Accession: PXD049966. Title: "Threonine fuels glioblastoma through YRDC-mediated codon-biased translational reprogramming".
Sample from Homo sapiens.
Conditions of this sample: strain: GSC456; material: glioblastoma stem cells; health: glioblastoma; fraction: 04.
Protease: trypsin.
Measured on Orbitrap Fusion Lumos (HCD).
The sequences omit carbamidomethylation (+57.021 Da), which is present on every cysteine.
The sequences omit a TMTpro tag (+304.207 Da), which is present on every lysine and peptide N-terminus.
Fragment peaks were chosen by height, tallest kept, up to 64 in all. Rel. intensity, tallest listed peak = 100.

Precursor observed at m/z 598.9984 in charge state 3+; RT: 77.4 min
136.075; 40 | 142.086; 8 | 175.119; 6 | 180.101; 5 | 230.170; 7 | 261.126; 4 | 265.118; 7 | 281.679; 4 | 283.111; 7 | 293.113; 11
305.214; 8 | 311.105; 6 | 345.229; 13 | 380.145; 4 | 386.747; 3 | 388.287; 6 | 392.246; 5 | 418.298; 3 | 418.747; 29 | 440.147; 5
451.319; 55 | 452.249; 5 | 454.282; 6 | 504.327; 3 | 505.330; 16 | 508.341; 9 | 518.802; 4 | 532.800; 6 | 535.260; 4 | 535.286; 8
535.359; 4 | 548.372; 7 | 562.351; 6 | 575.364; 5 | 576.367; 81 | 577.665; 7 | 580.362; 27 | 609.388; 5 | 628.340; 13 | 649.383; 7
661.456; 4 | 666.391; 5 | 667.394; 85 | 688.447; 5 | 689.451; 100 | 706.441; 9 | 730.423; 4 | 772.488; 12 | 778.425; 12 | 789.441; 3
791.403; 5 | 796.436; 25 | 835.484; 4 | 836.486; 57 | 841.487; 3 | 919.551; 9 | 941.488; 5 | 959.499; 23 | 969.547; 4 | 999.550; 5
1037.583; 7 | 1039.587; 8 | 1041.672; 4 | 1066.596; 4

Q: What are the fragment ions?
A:
451.319: y1 +K
580.362: y2 +E
667.394: y3 +S
796.436: y4 +E
959.499: y5 +Y
392.246: b1 +S
505.330: b2 +L
576.367: b3 +A
689.451: b4 +L
836.486: b5 +M[Oxidation]
999.550: b6 +Y
562.351: y2-H2O
281.679: y2-H2O²⁺
649.383: y3-H2O
778.425: y4-H2O
941.488: y5-H2O
772.488: b5-CH4SO
548.372: a3
661.456: a4
577.665: parent-CH4SO³⁺
261.126: int(LM[Oxidation])
265.118: int(YE-CO)
283.111: int(M[Oxidation]Y-CO)
293.113: int(YE)
311.105: int(M[Oxidation]Y)
380.145: int(YES)
440.147: int(M[Oxidation]YE)
136.075: Imm-Y
305.214: whole tag

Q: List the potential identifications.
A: SLALM[Oxidation]YESEK
Posterior probability: 0.99
Lower-ranked matches: nothing close

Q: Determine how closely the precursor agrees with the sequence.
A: Calculation gives m/z 598.9983, hence an error of +0.2 ppm.

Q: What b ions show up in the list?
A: b1, b2, b3, b4, b5 and b6.